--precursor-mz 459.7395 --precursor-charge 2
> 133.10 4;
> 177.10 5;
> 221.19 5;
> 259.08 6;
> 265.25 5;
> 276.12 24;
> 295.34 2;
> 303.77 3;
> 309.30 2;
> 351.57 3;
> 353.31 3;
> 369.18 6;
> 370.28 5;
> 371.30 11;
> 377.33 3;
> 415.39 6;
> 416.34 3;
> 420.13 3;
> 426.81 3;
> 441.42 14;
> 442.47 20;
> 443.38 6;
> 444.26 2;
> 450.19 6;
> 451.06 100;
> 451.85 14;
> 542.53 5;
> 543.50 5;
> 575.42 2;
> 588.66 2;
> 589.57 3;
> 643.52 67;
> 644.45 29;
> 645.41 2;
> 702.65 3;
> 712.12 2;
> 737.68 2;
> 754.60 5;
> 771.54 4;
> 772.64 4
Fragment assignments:
  441.42 y3
  542.53 y4
  643.52 y5
  771.54 y6
  276.12 b2
  377.33 b3
  451.06 prec-18(2+)
  644.45 y5 isotope
Sequences that fit:
1. FQTTFFK, 0.99
Modifications: none
Theoretical neutral mass: 917.4647 Da
Mass error: -0.3 ppm
Intensity explained: 62%
Bonds covered: 4 of 6
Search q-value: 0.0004
Observed mass: 917.464 Da

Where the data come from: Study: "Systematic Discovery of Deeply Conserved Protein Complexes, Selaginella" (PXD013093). Species sampled: Selaginella moellendorffii. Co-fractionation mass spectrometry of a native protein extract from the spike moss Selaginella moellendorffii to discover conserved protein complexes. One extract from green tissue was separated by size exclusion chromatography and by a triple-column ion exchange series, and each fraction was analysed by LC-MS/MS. The digest was prepared with trypsin. Instrument = Orbitrap Fusion Lumos. MS2 resolution: low (0.5 m/z tolerance).